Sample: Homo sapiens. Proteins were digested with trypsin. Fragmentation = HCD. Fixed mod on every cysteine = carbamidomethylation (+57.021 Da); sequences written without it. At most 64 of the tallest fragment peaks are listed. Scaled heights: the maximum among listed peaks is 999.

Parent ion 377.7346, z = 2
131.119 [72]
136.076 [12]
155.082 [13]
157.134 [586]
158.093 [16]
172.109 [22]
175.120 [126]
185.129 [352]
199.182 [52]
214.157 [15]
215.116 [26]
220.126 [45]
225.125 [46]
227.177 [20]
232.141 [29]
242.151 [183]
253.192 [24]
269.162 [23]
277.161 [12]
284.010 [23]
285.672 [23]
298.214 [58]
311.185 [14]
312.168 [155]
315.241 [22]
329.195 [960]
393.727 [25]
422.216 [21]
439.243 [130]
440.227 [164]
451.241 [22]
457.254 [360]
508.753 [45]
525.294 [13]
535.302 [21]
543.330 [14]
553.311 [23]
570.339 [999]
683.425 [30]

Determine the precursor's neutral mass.
By the relation M = (m/z − 1.00728) × 2, M is 753.455 Da.

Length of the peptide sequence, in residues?
7 amino acid residues.

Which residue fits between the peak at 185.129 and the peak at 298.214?
The gap comes to 113.085. The residue that fits is leucine or isoleucine (L/I), residue mass 113.084.

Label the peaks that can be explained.
175.120  y1
232.141  y2
329.195  y3
457.254  y4
570.339  y5
285.672  y5++
683.425  y6
185.129  b2
298.214  b3
158.093  y1-NH3
215.116  y2-NH3
311.185  y3-H2O
312.168  y3-NH3
439.243  y4-H2O
440.227  y4-NH3
553.311  y5-NH3
277.161  y5-NH3++
157.134  a2
155.082  PG internal
199.182  LL-CO internal
214.157  LQ-CO internal
227.177  LL internal
242.151  LQ internal

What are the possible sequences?
ALLQPGR (prob. 0.99)